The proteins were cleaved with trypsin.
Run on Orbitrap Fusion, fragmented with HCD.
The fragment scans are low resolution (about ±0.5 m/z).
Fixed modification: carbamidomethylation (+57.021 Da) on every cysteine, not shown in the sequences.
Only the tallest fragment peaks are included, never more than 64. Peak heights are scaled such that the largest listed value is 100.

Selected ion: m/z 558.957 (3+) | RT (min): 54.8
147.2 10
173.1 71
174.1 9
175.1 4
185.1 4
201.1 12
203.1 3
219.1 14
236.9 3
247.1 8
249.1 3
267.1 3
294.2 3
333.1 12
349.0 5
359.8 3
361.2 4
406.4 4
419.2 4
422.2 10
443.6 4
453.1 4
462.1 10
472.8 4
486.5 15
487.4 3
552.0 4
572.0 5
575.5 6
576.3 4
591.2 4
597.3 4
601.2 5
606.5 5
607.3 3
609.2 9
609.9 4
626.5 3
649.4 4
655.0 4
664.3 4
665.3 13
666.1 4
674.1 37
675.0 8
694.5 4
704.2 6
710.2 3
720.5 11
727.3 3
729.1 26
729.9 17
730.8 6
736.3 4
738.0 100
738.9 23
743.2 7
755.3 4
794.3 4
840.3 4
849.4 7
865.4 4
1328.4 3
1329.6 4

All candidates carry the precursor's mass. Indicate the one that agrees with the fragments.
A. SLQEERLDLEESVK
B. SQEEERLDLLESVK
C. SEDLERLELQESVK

Option A. Series b and y, matched ions: 13 for A, 9 for B and 9 for C.

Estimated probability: 99%
Explained peaks:
mz,ion
147.2,y1
333.1,y3
462.1,y4
591.2,y5
704.2,y6
609.2,y10++
674.1,y11++
738.0,y12++
794.3,y13++
201.1,b2
743.2,b6
1329.6,y11-NH3
173.1,a2
486.5,b8++ or y12-H2O+++
665.3,y11-NH3++ or y11-H2O++
729.1,y12-H2O++ or y12-NH3++